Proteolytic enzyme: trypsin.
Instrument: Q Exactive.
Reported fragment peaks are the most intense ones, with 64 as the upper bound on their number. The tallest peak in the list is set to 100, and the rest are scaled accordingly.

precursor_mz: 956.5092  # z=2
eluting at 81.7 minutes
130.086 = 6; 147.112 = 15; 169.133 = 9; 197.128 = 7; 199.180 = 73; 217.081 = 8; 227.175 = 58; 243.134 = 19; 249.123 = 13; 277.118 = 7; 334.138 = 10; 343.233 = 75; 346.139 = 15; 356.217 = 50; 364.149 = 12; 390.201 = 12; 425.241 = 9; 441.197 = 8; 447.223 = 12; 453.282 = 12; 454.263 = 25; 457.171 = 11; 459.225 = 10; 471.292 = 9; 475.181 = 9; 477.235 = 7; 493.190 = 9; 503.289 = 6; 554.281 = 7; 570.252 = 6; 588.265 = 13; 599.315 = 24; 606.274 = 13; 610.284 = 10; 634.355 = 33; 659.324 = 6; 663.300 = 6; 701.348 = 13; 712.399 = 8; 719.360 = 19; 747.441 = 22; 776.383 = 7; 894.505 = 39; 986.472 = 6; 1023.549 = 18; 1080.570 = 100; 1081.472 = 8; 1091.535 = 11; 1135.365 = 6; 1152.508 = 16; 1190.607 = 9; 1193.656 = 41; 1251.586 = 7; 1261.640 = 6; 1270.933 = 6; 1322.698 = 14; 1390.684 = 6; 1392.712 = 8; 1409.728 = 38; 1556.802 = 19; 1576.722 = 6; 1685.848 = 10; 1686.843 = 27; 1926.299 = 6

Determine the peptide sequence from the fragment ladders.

Precursor (2+) at m/z 956.5092: neutral mass 1911.004 Da.

Reading the y ions from the C-terminus, with water plus a proton (19.018) as the start:
y1 147.112: +128.094 = K
y3 343.233: +196.121 = a gap that may be P + V (this step gives no order)
y4 471.292: +128.059 = Q
y5 634.355: +163.063 = Y
y6 747.441: +113.086 = L/I
y7 894.505: +147.064 = F
y8 1023.549: +129.044 = E
y9 1080.570: +57.021 = G
y10 1193.656: +113.086 = L/I
y11 1322.698: +129.042 = E
y12 1409.728: +87.030 = S
y13 1556.802: +147.074 = F
y14 1685.848: +129.046 = E
What is left from the last y ion to MH+: 226.16 = a mass that would fit L/I + L/I

b ions: N-terminus first, starting mass one proton (1.007):
b2 227.175: +226.168 = a mass that would fit L/I + L/I
b3 356.217: +129.042 = E
b4 503.289: +147.072 = F
b6 719.360: +216.071 = a gap that may be D + T, or E + S (this step gives no order)

Result: [226.168]EFSELGEFLYQ[196.121]K, incomplete where a mass is shown. L stands for leucine or isoleucine, which have the same mass.

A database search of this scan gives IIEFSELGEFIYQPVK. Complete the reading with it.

Gap 226.168 -> II (226.168)
Gap 196.121 -> PV (196.121)
Whole peptide: calculated 1911.003 Da, measured 1911.004.

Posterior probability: 0.99
Assignments: 130.086 is y1-NH3; 147.112 is y1; 169.133 is int. PV-CO; 197.128 is int. PV; 199.180 is a2; 217.081 is int. SE; 227.175 is b2; 243.134 is int. IE; 249.123 is int. EF-CO; 277.118 is int. EF; 334.138 is int. GEF; 343.233 is y3; 346.139 is int. EFS-H2O; 356.217 is b3; 364.149 is int. EFS; 390.201 is int. IEF; 447.223 is int. LGEF; 453.282 is y4-H2O; 454.263 is y4-NH3; 471.292 is y4; 477.235 is int. IEFS; 493.190 is int. EFSE; 503.289 is b4; 634.355 is y5; 701.348 is b6-H2O; 719.360 is b6; 747.441 is y6; 894.505 is y7; 1023.549 is y8; 1080.570 is y9; 1193.656 is y10; 1322.698 is y11; 1392.712 is y12-NH3; 1409.728 is y12; 1556.802 is y13; 1685.848 is y14